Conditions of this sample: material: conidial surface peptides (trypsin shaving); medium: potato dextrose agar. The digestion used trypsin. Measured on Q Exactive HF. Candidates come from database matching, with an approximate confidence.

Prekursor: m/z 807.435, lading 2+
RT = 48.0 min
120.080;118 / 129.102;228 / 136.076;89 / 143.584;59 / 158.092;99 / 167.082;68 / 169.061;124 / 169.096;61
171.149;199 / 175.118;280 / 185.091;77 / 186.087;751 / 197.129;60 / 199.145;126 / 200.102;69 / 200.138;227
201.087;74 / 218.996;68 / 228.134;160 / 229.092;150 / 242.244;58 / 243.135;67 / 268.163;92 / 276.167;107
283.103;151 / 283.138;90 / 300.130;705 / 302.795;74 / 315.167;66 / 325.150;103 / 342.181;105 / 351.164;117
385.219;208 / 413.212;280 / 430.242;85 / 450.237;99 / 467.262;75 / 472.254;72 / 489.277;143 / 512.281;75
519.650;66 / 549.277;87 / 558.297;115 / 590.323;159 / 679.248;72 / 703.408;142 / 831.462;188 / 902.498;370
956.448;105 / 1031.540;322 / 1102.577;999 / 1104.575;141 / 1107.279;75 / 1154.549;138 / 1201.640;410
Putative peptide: ANNLVAEAQLTNVTR (prob. 0.99)
Chemical formula: C67H116N22O24 | Intensity explained: 68% | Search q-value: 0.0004 | Observed mass: 1612.855 Da | Specificity: one end was not made by the enzyme
Fragment assignments:
m/z 1102.577: y_10
m/z 186.087: b_2
m/z 300.130: b_3
m/z 1201.640: y_11
m/z 902.498: y_8
m/z 1031.540: y_9
m/z 175.118: y_1
m/z 413.212: b_4
m/z 200.138: internal-NL-CO
m/z 385.219: a_4
m/z 831.462: y_7
m/z 228.134: internal-NL
m/z 590.323: y_5
m/z 283.103: b_3-NH3
m/z 229.092: internal-NN
m/z 489.277: y_4
m/z 703.408: y_6
m/z 169.061: b_2-NH3
m/z 276.167: y_2
m/z 158.092: a_2
m/z 512.281: b_5
m/z 201.087: internal-AE
m/z 472.254: y_4-NH3
m/z 200.102: internal-AQ
m/z 315.167: internal-TNV